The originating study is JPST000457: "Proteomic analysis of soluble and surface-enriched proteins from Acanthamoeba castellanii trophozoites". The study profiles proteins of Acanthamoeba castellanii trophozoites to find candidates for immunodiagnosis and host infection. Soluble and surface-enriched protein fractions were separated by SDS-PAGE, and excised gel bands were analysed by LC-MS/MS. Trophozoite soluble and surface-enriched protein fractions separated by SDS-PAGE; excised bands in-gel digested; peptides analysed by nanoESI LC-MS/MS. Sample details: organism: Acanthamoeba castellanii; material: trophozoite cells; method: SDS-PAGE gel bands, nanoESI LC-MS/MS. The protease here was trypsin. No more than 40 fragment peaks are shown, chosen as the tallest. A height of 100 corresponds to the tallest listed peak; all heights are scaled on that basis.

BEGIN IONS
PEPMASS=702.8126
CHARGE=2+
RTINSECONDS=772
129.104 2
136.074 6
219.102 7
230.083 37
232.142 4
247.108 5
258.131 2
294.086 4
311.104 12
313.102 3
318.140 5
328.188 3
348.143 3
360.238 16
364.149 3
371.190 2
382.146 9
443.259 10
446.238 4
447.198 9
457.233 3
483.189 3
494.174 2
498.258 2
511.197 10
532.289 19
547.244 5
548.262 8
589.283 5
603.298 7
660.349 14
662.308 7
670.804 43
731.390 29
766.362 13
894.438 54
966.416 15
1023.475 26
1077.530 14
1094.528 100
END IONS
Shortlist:
1. YM[+15.9949]AEYAQGDGRK | 99%
Modifications: oxidation on M2 | Calculated mass: 1403.6140 Da | Explained intensity: 52% | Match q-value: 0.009 | Measured neutral mass: 1403.611 Da
Labelled peaks:
360.24  y3
532.29  y5
660.35  y6
731.39  y7
894.44  y8
1094.53  y10
311.10  b2
382.15  b3
511.20  b4
129.10  y1-H2O
247.11  b2-CH4SO
136.07  immonium Y